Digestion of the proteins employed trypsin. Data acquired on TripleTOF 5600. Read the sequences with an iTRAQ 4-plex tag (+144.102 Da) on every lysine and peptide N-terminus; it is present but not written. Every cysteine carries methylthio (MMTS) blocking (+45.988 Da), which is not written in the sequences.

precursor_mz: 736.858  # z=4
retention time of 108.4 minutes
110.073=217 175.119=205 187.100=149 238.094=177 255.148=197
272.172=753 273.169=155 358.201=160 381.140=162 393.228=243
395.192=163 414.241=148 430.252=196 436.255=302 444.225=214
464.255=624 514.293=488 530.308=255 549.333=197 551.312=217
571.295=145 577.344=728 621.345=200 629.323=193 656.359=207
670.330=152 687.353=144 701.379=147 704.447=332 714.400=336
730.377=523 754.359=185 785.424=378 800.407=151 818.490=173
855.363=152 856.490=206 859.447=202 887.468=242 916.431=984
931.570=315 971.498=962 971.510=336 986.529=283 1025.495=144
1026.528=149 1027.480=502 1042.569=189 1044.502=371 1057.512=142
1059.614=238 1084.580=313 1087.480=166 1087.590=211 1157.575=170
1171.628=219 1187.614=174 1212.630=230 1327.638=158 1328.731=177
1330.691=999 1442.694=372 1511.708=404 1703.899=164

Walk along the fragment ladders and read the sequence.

Charge 4+ and m/z 736.858 put the neutral mass of the precursor at 2943.403 Da.

y-ion series, C-terminus onward, starting at 19.018 (water plus a proton):
y1 175.119: +156.101 = R
y2 272.172: +97.053 = P
y4 514.293: +242.121 = possibly E + L/I, or N + Q
y5 629.323: +115.030 = D
y6 730.377: +101.054 = T
y8 916.431: +186.054 = possibly A + D, or E + G
y9 1044.502: +128.071 = Q
y10 1157.575: +113.073 = L/I
From: last y ion; to: whole peptide (MH+); difference: 1786.84 = a gap, left open

b-ion series, N-terminus onward, starting at 1.007 (a proton):
b 464.255: +463.248 = possibly R + Y, after taking off the terminal +144.10
b 577.344: +113.089 = L/I
b 714.400: +137.056 = H
b 856.490: +142.090 = maybe A + A
b 971.510: +115.020 = D
b 1084.580: +113.070 = L/I
b 1212.630: +128.050 = Q
b 1442.694: +230.064 = maybe D + D

Given the precursor mass, the b ion at 1442.694 and the y ion at 1157.575 break bonds that are 345.15 apart: a gap, left open

That gives [463.248]LH[142.090]DLQ[230.064][345.15]LQ[186.054]TD[242.121]PR; these steps do not settle the rest. Each L may be isoleucine.

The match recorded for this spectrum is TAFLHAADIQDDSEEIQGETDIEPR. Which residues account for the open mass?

Gap 463.248 -> (+144.10)-TAF (463.255)
Gap 142.090 -> AA (142.074)
Gap 230.064 -> DD (230.054)
Gap 345.15 -> SEE (345.117)
Gap 186.054 -> GE (186.064)
Gap 242.121 -> IE (242.127)
Total: 2943.386 Da calculated, 2943.403 Da from the precursor.

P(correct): 0.99
Annotated peaks: 110.07 is H immonium, 175.12 is y1, 255.15 is y2-NH3, 272.17 is y2, 393.23 is b6(2+), 464.26 is b3, 514.29 is y4, 577.34 is b4, 629.32 is y5, 714.40 is b5, 730.38 is y6, 856.49 is b7, 916.43 is y8, 971.51 is b8, 1027.48 is y9-NH3, 1044.50 is y9, 1084.58 is b9, 1157.58 is y10, 1212.63 is b10, 1442.69 is b12, 1511.71 is b13-H2O